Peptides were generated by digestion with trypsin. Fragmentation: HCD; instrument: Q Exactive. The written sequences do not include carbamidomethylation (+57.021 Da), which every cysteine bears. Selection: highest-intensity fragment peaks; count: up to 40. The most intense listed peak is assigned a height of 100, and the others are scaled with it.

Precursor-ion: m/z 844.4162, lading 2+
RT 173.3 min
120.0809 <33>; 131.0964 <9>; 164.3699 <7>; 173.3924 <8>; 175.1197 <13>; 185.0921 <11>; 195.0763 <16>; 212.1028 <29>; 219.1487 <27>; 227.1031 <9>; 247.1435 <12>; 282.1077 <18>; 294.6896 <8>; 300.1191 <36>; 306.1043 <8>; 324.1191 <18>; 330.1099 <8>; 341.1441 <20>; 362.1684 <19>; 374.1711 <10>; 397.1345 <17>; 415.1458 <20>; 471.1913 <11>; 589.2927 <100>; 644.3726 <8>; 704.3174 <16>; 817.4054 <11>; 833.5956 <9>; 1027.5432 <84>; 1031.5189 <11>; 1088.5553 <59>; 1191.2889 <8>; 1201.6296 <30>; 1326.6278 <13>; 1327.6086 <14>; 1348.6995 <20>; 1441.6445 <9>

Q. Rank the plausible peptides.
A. VFDPSDPILDPMWR
Certainty: very high

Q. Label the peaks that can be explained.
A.
imm. F: 120.08
y1: 175.12
PS internal: 185.09
a2: 219.15
b2: 247.14
DPS-H2O internal: 282.11
DPS internal: 300.12
b3: 362.17
DPSD internal: 415.15
y4: 589.29
y5: 704.32
y6: 817.41
y8: 1027.54
y11: 1326.63
b12: 1327.61

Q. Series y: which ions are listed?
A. y1, y4, y5, y6, y8 and y11.

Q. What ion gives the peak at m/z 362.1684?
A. m/z 362.1684 is assigned as b3, that is, the first 3 residues (VFD), charge 1+.